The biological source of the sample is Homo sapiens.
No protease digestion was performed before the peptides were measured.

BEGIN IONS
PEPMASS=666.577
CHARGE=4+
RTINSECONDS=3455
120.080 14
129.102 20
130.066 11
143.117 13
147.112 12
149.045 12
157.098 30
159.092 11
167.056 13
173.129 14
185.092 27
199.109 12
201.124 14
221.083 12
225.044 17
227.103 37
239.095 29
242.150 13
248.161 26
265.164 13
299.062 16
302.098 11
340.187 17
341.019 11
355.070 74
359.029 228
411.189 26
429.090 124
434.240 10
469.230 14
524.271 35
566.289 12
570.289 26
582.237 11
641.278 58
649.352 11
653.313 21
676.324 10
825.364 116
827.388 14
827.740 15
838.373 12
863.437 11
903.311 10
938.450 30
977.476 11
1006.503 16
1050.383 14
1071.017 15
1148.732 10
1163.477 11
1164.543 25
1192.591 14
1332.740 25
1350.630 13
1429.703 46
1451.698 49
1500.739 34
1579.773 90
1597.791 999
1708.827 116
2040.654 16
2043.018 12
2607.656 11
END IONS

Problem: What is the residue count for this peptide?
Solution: Number of residues: 23.

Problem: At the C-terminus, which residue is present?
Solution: K (lysine).

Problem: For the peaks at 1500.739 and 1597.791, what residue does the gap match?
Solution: Delta = 97.052; match: proline (P) (residue mass 97.053).

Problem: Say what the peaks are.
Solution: 120.080 imm. F; 129.102 y1-H2O; 147.112 y1; 157.098 a2; 159.092 imm. W; 185.092 b2; 199.109 PE-CO internal; 227.103 PE internal; 242.150 LQ internal; 248.161 y2; 302.098 EGD internal; 340.187 PEI internal; 411.189 b4; 434.240 y3; 469.230 PEIE internal; 524.271 b5; 641.278 PEIEGD internal; 653.313 b6; 825.364 b8; 863.437 y14^2; 938.450 b9; 977.476 y16^2; 1429.703 y11; 1500.739 y12; 1579.773 y13-H2O; 1597.791 y13; 1708.827 y14-NH3

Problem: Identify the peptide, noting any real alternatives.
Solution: {"PSPEIEGDLQPATHGSRFYFWTK": 0.99}

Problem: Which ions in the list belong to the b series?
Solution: b2, b4, b5, b6, b8 and b9.

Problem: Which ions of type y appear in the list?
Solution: y1, y2, y3, y11, y12, y13, y14 and y16.

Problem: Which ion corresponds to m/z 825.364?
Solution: The ion observed at m/z 825.364 is b8. It represents the first 8 residues (PSPEIEGD), charge 1+.